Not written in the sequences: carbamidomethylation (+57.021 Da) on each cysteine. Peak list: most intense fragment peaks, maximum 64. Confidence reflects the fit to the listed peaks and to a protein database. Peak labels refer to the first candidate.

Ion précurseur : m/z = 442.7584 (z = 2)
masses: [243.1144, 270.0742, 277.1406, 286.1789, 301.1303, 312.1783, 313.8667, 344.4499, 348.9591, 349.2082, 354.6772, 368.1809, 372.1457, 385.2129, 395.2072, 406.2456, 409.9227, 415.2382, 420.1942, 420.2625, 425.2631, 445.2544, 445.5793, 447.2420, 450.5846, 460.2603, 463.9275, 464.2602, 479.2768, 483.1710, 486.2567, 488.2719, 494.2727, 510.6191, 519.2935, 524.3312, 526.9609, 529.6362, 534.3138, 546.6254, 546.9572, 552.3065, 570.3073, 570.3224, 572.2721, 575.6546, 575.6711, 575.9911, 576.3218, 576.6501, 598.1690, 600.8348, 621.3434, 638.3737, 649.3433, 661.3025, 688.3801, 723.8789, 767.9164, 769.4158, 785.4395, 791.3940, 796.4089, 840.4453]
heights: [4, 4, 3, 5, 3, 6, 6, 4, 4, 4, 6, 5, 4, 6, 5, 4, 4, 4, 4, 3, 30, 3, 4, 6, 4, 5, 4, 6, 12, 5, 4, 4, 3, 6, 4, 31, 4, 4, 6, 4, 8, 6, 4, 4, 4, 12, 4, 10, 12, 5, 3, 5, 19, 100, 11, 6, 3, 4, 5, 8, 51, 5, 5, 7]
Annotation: 312.1783 is y2, 425.2631 is y3, 524.3312 is y4, 638.3737 is y5, 785.4395 is y6, 460.2603 is b4, 621.3434 is y5-NH3, 464.2602 is internal-NVLH
Top hit: VFNVLHR - secure
Theoretical neutral mass: 883.5028 Da; Intensity explained: 46%; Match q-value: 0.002; Order not fixed by the main ion series: H6-R7

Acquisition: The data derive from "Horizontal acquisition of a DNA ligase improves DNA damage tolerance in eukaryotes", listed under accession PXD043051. Sampled organism(s): Adineta vaga. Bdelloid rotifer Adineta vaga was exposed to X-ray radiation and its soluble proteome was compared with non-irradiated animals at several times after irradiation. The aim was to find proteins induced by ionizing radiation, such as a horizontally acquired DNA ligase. Recorded for this sample: material: whole animal soluble protein extract. Proteins were digested with trypsin. Data acquired on timsTOF Pro.